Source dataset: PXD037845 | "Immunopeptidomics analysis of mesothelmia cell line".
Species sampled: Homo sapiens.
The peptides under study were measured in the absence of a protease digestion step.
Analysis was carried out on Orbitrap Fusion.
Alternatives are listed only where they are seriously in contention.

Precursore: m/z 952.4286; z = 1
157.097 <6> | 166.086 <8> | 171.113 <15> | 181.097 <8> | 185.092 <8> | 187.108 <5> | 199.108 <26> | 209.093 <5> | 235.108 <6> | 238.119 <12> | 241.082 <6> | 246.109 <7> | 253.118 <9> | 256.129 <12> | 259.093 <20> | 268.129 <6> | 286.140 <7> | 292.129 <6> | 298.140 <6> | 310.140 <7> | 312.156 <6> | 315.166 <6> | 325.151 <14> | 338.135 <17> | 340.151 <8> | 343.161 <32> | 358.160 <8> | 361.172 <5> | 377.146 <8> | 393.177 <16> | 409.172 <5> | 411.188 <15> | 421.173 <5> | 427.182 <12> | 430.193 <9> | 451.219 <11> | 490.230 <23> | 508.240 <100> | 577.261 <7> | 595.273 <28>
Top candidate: EEVSPTGSF (prob. 99%)
Mods: none; Molecular formula: C41H61N9O17; Calculated mass: 951.4185 Da; Precursor error: +2.9 ppm; Matched intensity: 79%; Cleavages seen: 7 of 8; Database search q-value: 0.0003; Species: Homo sapiens; Neutral mass: 951.421 Da
Fragment assignments: 157.10 -> internal SP-CO, 166.09 -> y1, 171.11 -> internal PT-CO, 181.10 -> internal PT-H2O, 185.09 -> internal SP, 187.11 -> internal VS, 199.11 -> internal PT, 235.11 -> y2-H2O, 238.12 -> internal PTG-H2O, 246.11 -> internal TGS, 253.12 -> y2, 256.13 -> internal PTG, 259.09 -> b2, 268.13 -> internal SPT-H2O, 286.14 -> internal SPT, 292.13 -> y3-H2O, 310.14 -> y3, 343.16 -> internal SPTG, 358.16 -> b3, 393.18 -> y4-H2O, 411.19 -> y4, 427.18 -> b4-H2O, 490.23 -> y5-H2O, 508.24 -> y5, 577.26 -> y6-H2O, 595.27 -> y6